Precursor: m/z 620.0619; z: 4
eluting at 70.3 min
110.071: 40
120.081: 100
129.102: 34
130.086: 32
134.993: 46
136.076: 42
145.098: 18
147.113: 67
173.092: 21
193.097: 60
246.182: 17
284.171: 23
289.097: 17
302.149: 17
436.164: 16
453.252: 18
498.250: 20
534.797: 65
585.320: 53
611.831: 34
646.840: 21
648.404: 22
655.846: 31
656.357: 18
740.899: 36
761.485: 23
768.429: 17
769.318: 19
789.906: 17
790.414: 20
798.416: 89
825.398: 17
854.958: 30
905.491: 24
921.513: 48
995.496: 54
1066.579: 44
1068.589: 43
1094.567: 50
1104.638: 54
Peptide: GYFC[+57.0215]QLIDGLEYLHSQGIVHK [very likely]
Monoisotopic mass: 2476.2209 Da; Explained intensity: 52%; Bond coverage: 8 of 20; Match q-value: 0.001; From protein: Serine/threonine-protein kinase STK11 (STK11, Q15831); Location: 155-175; Neutral mass: 2476.218 Da; Termini: one end was not made by the enzyme
Ion assignments: 110.071 H immonium, 120.081 F immonium, 129.102 y1-H2O, 130.086 y1-NH3, 136.076 Y immonium, 147.113 y1, 193.097 a2, 284.171 y2, 289.097 internal C[+57.0215]Q, 436.164 internal FC[+57.0215]Q, 453.252 y8++, 646.840 y11-H2O++, 655.846 y11++, 740.899 y13++, 768.429 y7, 789.906 y14-NH3++, 790.414 y14-NH3++ isotope, 798.416 y14++, 854.958 y15++, 905.491 y8

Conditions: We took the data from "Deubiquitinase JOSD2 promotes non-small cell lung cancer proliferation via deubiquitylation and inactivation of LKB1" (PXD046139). The sample derives from Homo sapiens. Recorded for this sample: material: cell lysate affinity pull-down. Proteolysis was carried out with trypsin. Instrument: Q Exactive Plus (fragmentation by HCD).